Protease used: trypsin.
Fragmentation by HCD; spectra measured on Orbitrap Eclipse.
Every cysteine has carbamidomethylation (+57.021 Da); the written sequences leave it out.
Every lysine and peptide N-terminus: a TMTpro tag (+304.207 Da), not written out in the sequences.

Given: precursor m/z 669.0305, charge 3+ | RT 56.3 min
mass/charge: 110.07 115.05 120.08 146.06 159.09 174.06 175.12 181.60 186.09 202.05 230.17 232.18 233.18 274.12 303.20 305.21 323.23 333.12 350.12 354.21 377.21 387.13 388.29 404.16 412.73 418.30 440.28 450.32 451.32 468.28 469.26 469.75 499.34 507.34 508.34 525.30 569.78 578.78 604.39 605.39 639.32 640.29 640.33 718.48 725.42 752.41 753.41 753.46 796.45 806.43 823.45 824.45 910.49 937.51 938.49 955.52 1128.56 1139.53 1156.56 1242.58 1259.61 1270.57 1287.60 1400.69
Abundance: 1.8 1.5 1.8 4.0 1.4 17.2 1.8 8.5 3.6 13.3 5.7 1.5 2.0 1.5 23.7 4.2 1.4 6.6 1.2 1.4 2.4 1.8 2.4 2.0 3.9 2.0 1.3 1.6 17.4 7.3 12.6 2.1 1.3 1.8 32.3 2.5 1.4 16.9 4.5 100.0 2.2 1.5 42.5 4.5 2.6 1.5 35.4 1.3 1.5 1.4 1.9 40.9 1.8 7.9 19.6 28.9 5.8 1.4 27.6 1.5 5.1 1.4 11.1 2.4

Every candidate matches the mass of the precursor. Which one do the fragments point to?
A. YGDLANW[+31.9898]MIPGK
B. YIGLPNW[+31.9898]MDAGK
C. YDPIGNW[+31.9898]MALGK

(A)
Tally of matched b and y ions: 14 for A, 3 for B and 3 for C.

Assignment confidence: 0.90
Explained peaks: 159.09 imm. W | 186.09 internal-AN | 303.20 y(3)++ | 305.21 tag ion | 333.12 internal-NW[+31.9898] | 350.12 internal-W[+31.9898]M | 404.16 internal-ANW[+31.9898] | 440.28 a(1) | 451.32 y(1) | 468.28 b(1) | 508.34 y(2) | 525.30 b(2) | 605.39 y(3) | 640.33 b(3) | 718.48 y(4) | 725.42 a(4) | 753.41 b(4) | 796.45 a(5) | 806.43 b(5)-H2O | 824.45 b(5) | 910.49 a(6) | 938.49 b(6) | 1128.56 a(7) | 1139.53 b(7)-NH3 | 1156.56 b(7) | 1259.61 a(8) | 1270.57 b(8)-NH3 | 1287.60 b(8) | 1400.69 b(9)